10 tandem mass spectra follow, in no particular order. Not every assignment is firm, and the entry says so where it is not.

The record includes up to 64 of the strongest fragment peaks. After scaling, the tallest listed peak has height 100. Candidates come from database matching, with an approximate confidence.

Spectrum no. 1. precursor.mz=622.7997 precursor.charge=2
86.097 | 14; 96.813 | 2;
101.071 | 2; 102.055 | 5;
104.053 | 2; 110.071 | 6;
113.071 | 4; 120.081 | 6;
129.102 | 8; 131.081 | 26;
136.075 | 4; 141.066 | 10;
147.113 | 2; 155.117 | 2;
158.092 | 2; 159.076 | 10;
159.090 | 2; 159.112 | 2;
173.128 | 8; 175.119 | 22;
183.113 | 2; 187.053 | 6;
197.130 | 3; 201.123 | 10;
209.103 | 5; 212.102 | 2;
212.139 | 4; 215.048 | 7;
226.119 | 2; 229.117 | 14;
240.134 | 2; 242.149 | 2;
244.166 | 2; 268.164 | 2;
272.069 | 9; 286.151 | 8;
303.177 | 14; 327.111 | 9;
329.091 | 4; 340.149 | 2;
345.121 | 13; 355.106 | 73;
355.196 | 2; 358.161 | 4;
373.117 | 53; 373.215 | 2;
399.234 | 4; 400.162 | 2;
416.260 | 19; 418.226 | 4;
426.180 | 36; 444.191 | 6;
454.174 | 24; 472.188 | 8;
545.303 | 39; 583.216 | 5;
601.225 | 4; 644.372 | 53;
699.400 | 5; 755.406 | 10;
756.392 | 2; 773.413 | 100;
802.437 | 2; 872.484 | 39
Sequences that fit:
1. C[+39.9949]AGTVEVEIQR, 75%
Annotation:
- 86.097: imm. L/I
- 101.071: imm. Q
- 102.055: imm. E
- 131.081: int(GT-CO)
- 141.066: int(GT-H2O)
- 158.092: y1-NH3
- 159.076: int(GT)
- 173.128: int(TV-CO)
- 175.119: y1
- 183.113: int(TV-H2O)
- 187.053: a2
- 201.123: int(TV)
- 215.048: b2
- 229.117: int(VE)
- 242.149: int(IQ)
- 272.069: b3
- 286.151: y2-NH3
- 303.177: y2
- 340.149: int(EVE-H2O)
- 345.121: a4
- 355.106: b4-H2O
- 358.161: int(EVE)
- 373.117: b4
- 399.234: y3-NH3
- 416.260: y3
- 444.191: a5
- 454.174: b5-H2O
- 472.188: b5
- 545.303: y4
- 583.216: b6-H2O
- 601.225: b6
- 644.372: y5
- 755.406: y6-H2O
- 756.392: y6-NH3
- 773.413: y6
- 872.484: y7

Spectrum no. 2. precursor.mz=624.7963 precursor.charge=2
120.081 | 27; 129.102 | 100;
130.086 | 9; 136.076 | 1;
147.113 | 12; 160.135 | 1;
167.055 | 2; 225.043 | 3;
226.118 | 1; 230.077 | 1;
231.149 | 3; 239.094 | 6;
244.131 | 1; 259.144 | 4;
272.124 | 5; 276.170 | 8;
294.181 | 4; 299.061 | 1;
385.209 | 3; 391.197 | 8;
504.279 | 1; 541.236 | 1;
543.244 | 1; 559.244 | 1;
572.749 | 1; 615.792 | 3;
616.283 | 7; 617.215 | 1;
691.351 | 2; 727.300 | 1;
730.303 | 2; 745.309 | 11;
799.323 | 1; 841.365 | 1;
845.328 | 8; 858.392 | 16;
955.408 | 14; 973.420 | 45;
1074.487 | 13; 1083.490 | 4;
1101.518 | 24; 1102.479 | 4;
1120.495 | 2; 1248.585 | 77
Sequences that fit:
1. FKDLGEENFK + a sodium ion in place of a proton (+21.982 Da) (site open), 90%
Protein: Albumin (ALB, P02768); Species: Homo sapiens
Annotation:
- 120.081: imm. F
- 129.102: y1-H2O
- 130.086: y1-NH3
- 147.113: y1
- 244.131: int(KD)
- 259.144: b2-NH3
- 276.170: b2
- 294.181: y2
- 391.197: b3
- 504.279: b4
- 541.236: y4-H2O
- 559.244: y4
- 615.792: parent-H2O 2+
- 616.283: parent-NH3 2+
- 727.300: y6-H2O
- 745.309: y6
- 841.365: b7
- 858.392: y7
- 955.408: b8
- 973.420: y8
- 1074.487: a9
- 1083.490: y9-H2O
- 1101.518: y9
- 1102.479: b9
- 1248.585: parent

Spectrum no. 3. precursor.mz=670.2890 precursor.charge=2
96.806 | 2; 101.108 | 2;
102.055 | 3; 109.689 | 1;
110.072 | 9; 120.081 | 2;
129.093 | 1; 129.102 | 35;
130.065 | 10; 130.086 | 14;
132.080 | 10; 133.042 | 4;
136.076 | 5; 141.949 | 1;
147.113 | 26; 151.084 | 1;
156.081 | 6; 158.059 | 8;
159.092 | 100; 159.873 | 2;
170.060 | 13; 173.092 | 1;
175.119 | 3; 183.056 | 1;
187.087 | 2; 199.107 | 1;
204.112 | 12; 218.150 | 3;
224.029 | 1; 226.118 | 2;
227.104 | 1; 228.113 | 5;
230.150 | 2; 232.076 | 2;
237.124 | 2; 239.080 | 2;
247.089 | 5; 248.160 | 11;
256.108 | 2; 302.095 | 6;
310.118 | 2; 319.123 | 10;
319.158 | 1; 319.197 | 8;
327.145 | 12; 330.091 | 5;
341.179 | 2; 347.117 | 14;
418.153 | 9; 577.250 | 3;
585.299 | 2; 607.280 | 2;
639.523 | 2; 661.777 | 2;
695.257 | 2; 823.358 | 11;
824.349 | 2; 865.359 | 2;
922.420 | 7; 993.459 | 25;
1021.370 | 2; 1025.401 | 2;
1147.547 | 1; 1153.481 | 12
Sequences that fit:
1. WC[+57.0215]AVSEHEATK plus a sodium ion in place of a proton (+21.982 Da), site not determined, 90%
Protein: Serotransferrin (TF, P02787); Species: Homo sapiens
Annotation:
- 101.108: imm. K
- 102.055: imm. E
- 110.072: imm. H
- 129.102: y1-H2O
- 130.086: y1-NH3
- 133.042: imm. C(cam)
- 147.113: y1
- 159.092: imm. W
- 173.092: int(AT)
- 230.150: y2-H2O
- 232.076: int(C[+57.0215]A)
- 248.160: y2
- 319.123: a2
- 319.197: y3
- 347.117: b2
- 418.153: b3
- 577.250: y10 2+
- 607.280: y5
- 661.777: parent-NH3 2+
- 823.358: y7
- 922.420: y8
- 993.459: y9
- 1021.370: b8
- 1153.481: y10

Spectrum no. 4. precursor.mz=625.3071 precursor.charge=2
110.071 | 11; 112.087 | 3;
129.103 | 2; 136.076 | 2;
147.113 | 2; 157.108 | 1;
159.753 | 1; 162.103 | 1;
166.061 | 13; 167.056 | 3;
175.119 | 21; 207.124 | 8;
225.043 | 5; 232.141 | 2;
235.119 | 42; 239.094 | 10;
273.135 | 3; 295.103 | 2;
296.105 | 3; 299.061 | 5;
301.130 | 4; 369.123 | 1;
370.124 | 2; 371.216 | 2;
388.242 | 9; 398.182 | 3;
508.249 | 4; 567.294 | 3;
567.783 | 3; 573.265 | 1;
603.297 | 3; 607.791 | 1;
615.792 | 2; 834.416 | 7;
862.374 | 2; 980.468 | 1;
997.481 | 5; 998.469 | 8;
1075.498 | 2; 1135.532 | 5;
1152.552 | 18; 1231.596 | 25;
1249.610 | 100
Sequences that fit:
1. PHYTTFDGRR, 99%
Mods: none; Error: -0.3 ppm; Protein: IgGFc-binding protein (FCGBP, Q9Y6R7); Species: Homo sapiens
Annotation:
- 110.071: imm. H
- 112.087: imm. R-NH3
- 136.076: imm. Y
- 157.108: y1-H2O
- 175.119: y1
- 207.124: a2
- 235.119: b2
- 273.135: int(HY-CO)
- 301.130: int(HY)
- 371.216: y3-NH3
- 388.242: y3
- 398.182: b3
- 508.249: y8 2+
- 834.416: y7-H2O
- 862.374: b7
- 997.481: y8-H2O
- 998.469: y8-NH3
- 1075.498: b9
- 1135.532: y9-NH3
- 1152.552: y9
- 1249.610: parent

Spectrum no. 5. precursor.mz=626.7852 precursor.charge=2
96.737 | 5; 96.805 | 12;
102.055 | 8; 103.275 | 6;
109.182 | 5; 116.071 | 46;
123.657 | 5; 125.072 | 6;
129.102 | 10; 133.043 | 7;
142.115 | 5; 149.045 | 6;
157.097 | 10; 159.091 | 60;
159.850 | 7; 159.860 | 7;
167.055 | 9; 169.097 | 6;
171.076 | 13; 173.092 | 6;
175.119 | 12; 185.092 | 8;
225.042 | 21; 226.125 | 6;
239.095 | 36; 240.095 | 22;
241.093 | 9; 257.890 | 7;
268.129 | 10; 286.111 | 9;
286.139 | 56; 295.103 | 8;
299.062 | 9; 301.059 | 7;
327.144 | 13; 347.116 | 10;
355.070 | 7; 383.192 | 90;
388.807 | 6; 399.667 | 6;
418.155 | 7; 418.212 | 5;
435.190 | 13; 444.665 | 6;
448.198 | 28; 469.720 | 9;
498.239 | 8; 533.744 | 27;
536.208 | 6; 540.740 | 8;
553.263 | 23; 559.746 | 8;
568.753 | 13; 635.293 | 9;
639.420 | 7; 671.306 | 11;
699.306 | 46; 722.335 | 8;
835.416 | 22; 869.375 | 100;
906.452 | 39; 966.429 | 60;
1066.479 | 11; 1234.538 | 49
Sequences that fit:
1. WC[+57.0215]ALSHH[+57.0215]ER, 55%
2. WC[+57.0215]ALSHHE[+57.0215]R, 15%
Annotation under the best match:
- 102.055: imm. E
- 133.043: imm. C(cam)
- 159.091: imm. W
- 175.119: y1
- 347.116: b2
- 418.155: b3
- 418.212: y6 2+
- 498.239: y3
- 533.744: y8 2+
- 635.293: y4
- 722.335: y5
- 835.416: y6
- 906.452: y7
- 1066.479: y8

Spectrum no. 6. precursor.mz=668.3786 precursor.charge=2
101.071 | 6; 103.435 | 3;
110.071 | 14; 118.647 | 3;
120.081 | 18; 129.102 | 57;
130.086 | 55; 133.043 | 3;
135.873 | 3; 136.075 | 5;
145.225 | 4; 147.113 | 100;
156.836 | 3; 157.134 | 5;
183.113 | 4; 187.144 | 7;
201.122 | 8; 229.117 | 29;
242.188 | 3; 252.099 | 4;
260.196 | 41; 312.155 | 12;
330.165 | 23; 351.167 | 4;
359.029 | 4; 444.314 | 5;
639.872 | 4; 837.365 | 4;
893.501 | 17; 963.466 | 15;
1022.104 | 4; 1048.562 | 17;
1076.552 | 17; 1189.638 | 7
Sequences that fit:
1. LDTLAQEVALLK, carrying a sodium ion in place of a proton (+21.982 Da) at an undetermined site, 90%
Protein: Tetranectin (CLEC3B, P05452); Species: Homo sapiens
Annotation:
- 101.071: imm. Q
- 129.102: y1-H2O
- 130.086: y1-NH3
- 147.113: y1
- 201.122: a2
- 229.117: b2
- 242.188: y2-H2O
- 260.196: y2
- 312.155: b3-H2O
- 330.165: b3
- 444.314: y4
- 893.501: y8
- 963.466: b9
- 1048.562: a10
- 1076.552: b10
- 1189.638: b11

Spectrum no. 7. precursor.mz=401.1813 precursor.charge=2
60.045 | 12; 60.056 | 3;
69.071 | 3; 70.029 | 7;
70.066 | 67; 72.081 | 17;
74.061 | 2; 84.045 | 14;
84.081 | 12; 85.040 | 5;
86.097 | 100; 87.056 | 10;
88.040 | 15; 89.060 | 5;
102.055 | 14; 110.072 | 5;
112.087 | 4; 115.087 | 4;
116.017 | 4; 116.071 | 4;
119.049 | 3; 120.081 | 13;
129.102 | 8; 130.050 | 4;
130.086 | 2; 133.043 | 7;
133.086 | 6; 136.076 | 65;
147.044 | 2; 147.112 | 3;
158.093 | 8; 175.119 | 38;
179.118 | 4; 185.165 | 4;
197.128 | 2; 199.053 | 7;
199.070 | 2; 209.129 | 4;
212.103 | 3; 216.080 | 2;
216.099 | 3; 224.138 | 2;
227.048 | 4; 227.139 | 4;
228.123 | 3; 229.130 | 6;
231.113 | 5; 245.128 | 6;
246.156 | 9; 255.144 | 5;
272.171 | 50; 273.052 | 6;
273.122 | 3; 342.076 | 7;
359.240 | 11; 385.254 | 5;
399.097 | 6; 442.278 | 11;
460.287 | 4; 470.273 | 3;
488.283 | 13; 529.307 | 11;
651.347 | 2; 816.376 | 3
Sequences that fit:
1. C[+39.9949]ESGLPR, 75%
Annotation:
- 60.045: imm. S
- 70.066: imm. P
- 84.045: imm. E-H2O
- 86.097: imm. L/I
- 102.055: imm. E
- 112.087: imm. R-NH3
- 116.017: a1
- 158.093: y1-NH3
- 175.119: y1
- 255.144: y2-NH3
- 272.171: y2
- 273.052: b2
- 342.076: b3-H2O
- 385.254: y3
- 399.097: b4-H2O
- 442.278: y4
- 529.307: y5

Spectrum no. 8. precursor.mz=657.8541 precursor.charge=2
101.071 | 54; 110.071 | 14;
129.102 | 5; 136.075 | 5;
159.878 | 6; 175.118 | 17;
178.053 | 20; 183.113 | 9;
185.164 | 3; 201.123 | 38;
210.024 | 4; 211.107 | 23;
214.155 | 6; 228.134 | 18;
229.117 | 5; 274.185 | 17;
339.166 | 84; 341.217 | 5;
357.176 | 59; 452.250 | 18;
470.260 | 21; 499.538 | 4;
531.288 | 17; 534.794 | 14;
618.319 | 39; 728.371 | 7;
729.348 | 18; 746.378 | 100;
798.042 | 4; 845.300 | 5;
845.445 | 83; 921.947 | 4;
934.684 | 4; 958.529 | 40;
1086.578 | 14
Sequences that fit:
1. Q[+0.9840]VQLVQSGAEVR, 98%
Mods: deamidation on Q1; Error: -0.2 ppm; Protein: Immunoglobulin epsilon heavy chain (P0DOX4); Species: Homo sapiens
Annotation:
- 101.071: imm. Q
- 175.118: y1
- 201.123: a2
- 211.107: b2-H2O
- 228.134: int(VQ)
- 229.117: b2
- 274.185: y2
- 339.166: b3-H2O
- 341.217: int(VQL)
- 357.176: b3
- 452.250: b4-H2O
- 470.260: b4
- 531.288: y5
- 534.794: y10-H2O 2+
- 618.319: y6
- 728.371: y7-H2O
- 729.348: y7-NH3
- 746.378: y7
- 845.445: y8
- 958.529: y9
- 1086.578: y10

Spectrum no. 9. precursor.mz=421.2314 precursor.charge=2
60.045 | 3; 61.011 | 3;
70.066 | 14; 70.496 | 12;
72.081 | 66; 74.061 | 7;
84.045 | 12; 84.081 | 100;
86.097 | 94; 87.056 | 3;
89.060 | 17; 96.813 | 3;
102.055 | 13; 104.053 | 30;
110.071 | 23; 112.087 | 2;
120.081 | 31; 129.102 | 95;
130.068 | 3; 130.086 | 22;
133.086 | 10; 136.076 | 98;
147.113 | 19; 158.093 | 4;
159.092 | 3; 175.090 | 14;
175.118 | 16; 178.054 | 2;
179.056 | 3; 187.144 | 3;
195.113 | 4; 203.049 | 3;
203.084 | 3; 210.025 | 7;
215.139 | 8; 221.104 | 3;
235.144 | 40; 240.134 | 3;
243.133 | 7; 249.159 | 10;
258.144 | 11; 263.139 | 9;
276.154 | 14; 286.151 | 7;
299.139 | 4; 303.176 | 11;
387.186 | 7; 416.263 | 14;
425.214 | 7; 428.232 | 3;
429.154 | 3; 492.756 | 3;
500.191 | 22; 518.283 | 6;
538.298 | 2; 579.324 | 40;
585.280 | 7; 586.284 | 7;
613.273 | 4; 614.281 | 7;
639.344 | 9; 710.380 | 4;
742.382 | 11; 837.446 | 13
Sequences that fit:
1. VYYLAGR, 85%
Mods: none; Error: -1.4 ppm; Protein: Beta-1,4-galactosyltransferase 1 (B4GALT1, P15291); Species: Homo sapiens
Annotation:
- 72.081: imm. V
- 86.097: imm. L/I
- 112.087: imm. R-NH3
- 136.076: imm. Y
- 158.093: y1-NH3
- 175.118: y1
- 235.144: a2
- 263.139: b2
- 286.151: y3-NH3
- 303.176: y3
- 416.263: y4
- 579.324: y5
- 742.382: y6

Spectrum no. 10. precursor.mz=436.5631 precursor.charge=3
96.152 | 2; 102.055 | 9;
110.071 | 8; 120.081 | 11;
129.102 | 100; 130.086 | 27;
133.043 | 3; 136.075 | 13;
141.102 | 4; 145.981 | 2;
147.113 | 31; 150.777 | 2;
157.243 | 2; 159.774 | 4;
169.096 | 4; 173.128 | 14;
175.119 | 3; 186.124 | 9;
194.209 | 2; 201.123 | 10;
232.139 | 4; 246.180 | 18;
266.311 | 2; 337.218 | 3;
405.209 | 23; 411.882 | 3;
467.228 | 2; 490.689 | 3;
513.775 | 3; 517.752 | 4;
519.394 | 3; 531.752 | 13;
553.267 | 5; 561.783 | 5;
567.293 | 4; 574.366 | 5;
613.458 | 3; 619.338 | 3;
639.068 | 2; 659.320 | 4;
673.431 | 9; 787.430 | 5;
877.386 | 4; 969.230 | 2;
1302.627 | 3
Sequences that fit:
1. GKW[+31.9898]ERPFEVK, 85%
Mods: dioxidation on W3; Error: +0.4 ppm; Protein: Alpha-1-antitrypsin (SERPINA1, P01009); Species: Homo sapiens
Annotation:
- 102.055: imm. E
- 120.081: imm. F
- 129.102: y1-H2O
- 130.086: y1-NH3
- 147.113: y1
- 169.096: b2-NH3
- 186.124: b2
- 246.180: y2
- 467.228: b7 2+
- 531.752: b8 2+
- 553.267: y8-NH3 2+
- 561.783: y8 2+
- 619.338: y5

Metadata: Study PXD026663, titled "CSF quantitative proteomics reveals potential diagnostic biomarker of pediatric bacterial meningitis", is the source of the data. The sample is from Homo sapiens. Protease for the digest: trypsin. Which instrument? Q Exactive. Charge deconvolution was applied to those fragments whose charge was readable.